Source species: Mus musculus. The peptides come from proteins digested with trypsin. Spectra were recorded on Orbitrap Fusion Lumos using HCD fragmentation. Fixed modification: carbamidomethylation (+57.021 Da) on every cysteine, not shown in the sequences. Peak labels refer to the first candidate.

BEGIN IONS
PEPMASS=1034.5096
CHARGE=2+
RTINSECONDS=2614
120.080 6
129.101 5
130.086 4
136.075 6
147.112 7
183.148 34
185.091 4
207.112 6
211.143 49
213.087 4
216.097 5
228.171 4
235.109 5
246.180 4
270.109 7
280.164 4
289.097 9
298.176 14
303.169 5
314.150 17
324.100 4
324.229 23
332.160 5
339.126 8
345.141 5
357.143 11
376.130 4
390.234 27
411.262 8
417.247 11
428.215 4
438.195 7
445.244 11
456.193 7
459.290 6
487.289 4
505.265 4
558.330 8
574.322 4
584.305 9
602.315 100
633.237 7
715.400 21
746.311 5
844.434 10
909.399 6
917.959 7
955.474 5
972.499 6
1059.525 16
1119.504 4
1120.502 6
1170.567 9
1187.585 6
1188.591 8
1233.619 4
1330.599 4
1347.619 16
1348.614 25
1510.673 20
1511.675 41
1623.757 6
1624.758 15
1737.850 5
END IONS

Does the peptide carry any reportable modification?
Yes. Present: deamidation on N14.

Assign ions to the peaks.
120.080: F immonium
129.101: y1-H2O
130.086: y1-NH3
136.075: Y immonium
147.112: y1
183.148: internal PL-CO
185.091: internal SP
207.112: a2
211.143: internal PL
213.087: internal PN(+0.98)
216.097: internal QS
228.171: y2-H2O
235.109: b2
246.180: y2
270.109: internal PN(+0.98)G
280.164: internal SPL-H2O
289.097: internal CQ
298.176: internal SPL
314.150: b3-H2O
324.100: internal YC
324.229: internal PLL
332.160: b3
345.141: internal SQE
357.143: internal PN(+0.98)GS
376.130: internal CQS
390.234: y4
411.262: internal SPLL
417.247: a4
445.244: b4
487.289: internal PLLY
505.265: y5
558.330: b5
584.305: y6-H2O
602.315: y6
715.400: y7
844.434: y8
955.474: y9-NH3
972.499: y9
1059.525: y10
1170.567: y11-NH3
1187.585: y11
1188.591: y11 M+1
1330.599: y12-NH3
1347.619: y12
1348.614: y12 M+1
1510.673: y13
1623.757: y14

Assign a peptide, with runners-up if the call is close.
1) FSPLLYCQSQELPN(+0.98)GSVK 99%

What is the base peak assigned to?
The signal at m/z 602.315 is annotated y6: the last 6 residues (PNGSVK), charge 1+.

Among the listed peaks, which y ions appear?
y1, y2, y4, y5, y6, y7, y8, y9, y10, y11, y12, y13 and y14.